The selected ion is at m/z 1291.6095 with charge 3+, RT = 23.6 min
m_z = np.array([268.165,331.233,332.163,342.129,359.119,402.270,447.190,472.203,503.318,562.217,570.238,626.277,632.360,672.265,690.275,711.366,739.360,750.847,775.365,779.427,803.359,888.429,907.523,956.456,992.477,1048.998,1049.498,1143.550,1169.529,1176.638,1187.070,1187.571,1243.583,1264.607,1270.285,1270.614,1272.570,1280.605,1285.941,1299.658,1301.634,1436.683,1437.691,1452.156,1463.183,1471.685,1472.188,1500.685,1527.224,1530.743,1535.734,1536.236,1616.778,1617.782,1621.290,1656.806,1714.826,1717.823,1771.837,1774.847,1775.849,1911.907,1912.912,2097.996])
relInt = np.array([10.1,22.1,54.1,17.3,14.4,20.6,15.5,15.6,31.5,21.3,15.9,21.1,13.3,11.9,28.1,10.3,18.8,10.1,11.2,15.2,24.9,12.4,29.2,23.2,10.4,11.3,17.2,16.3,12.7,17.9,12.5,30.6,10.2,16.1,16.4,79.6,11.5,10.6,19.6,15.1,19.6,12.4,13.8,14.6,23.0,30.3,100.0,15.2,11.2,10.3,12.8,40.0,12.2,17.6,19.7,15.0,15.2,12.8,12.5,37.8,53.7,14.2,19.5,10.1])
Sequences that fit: {"M(ox)AIDDAGIKPEDIDYINAHGTSTEYNDKFETAAIK": "99%"}
Modified residues: oxidation on M1
Elemental formula: C168H258N42O61S
Precursor error: -0.8 ppm
Matched intensity: 74%
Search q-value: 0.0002
Protein match: 3-oxoacyl-[acyl-carrier-protein] synthase 2 (Cthe_0932, A3DDY7)
Observed mass: 3871.807 Da
Stretches of unproven order: M1-I3, A6-G7, P10-D12, I13-D14, Y15-I16, N17-A18, S22-E24, Y25-D27, A33-K35
Explained peaks: 268.17 b3-CH4SO+ | 331.23 y3+ | 332.16 b3+ | 342.13 internal-PED | 359.12 internal-DDAG | 402.27 y4+ | 447.19 b4+ | 503.32 y5+ | 562.22 b5+ | 570.24 internal-PEDID | 626.28 b7-CH4SO+ | 632.36 y6+ | 672.27 b7-H2O+ | 690.28 b7+ | 739.36 b8-CH4SO+ | 750.85 b14++ | 775.37 a8+ | 779.43 y7+ | 803.36 b8+ | 907.52 y8+ | 956.46 y17++ | 1049.00 y19++ | 1049.50 y19++ isotope | 1187.07 y21++ | 1187.57 y21++ isotope | 1272.57 b12+ | 1285.94 precursor-NH3+++ | 1299.66 y11+ | 1436.68 b14-CH4SO+ | 1437.69 b14-CH4SO+ isotope | 1463.18 y26-NH3++ | 1471.69 y26++ | 1472.19 y26++ isotope | 1500.69 b14+ | 1527.22 y27-NH3++ | 1535.73 y27++ | 1536.24 y27++ isotope | 1616.78 y14+ | 1617.78 y14+ isotope | 1717.82 y15+ | 1774.85 y16+ | 1775.85 y16+ isotope | 1911.91 y17+ | 1912.91 y17+ isotope

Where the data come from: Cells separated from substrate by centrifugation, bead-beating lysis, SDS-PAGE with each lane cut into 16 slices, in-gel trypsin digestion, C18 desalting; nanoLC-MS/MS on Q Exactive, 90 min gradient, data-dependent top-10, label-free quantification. Experimental condition: organism: SEM1b microbial consortium (Ruminiclostridium thermocellum, Coprothermobacter proteolyticus, Methanothermobacter thermautotrophicus and others); material: cells from culture; medium: spruce cellulose medium; time: 18 h. Digest: trypsin. Instrument used: Q Exactive. Fragmentation used: HCD.